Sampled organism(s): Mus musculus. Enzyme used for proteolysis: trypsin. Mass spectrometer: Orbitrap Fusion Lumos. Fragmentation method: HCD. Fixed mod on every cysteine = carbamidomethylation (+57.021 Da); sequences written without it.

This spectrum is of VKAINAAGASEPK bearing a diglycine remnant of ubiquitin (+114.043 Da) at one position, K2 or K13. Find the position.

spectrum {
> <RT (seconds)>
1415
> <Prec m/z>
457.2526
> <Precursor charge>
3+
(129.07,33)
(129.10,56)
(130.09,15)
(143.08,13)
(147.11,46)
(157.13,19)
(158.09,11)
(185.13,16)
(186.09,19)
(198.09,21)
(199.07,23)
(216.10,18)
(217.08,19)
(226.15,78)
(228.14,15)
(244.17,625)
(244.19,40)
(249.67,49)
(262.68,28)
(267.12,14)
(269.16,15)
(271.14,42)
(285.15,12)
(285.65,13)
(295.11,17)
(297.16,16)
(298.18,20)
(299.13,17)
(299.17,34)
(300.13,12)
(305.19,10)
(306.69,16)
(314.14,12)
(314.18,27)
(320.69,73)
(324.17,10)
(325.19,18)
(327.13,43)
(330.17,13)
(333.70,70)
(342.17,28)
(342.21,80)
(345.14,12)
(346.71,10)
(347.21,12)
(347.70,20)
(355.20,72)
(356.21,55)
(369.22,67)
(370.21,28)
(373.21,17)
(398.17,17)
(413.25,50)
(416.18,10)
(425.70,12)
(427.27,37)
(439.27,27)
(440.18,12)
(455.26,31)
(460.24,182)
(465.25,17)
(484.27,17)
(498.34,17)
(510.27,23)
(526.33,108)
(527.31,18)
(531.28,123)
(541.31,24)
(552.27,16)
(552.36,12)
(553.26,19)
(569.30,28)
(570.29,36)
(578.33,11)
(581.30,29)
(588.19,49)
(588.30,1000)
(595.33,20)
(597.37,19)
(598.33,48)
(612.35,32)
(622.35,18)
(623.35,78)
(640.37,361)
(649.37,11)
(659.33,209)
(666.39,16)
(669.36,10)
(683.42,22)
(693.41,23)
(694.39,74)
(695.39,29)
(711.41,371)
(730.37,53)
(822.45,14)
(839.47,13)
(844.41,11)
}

y2 at 244.17, y6 at 588.30 and b6 at 711.41: consistent with K2, not with K13. With the modification at K2, the peptide reads VK(+114.04)AINAAGASEPK.

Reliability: 99%
Peaks accounted for:
- 129.07: internal AG
- 129.10: y1-H2O
- 130.09: y1-NH3
- 143.08: internal AA
- 147.11: y1
- 157.13: internal AI-CO
- 158.09: internal NA-CO
- 185.13: internal AI
- 186.09: internal NA
- 198.09: internal GAS-H2O
- 199.07: internal SE-H2O
- 216.10: internal GAS
- 217.08: internal SE
- 226.15: y2-H2O
- 228.14: internal IN
- 244.17: y2
- 271.14: internal AAGA
- 285.65: y6-H2O++
- 299.17: internal AIN
- 314.18: internal K(+114.04)A
- 320.69: b5++
- 325.19: b2-NH3
- 330.17: y7++
- 342.21: b2
- 345.14: internal GASE
- 347.21: b6-H2O++
- 347.70: b6-NH3++
- 355.20: y3-H2O
- 356.21: b6++
- 370.21: internal AINA
- 373.21: y3
- 413.25: b3
- 427.27: internal K(+114.04)AI
- 460.24: y4
- 498.34: a4
- 526.33: b4
- 531.28: y5
- 541.31: internal K(+114.04)AIN
- 570.29: y6-H2O
- 588.30: y6
- 623.35: b5-NH3
- 640.37: b5
- 659.33: y7
- 683.42: a6
- 693.41: b6-H2O
- 694.39: b6-NH3
- 711.41: b6
- 730.37: y8
- 822.45: b8-NH3
- 839.47: b8
- 844.41: y9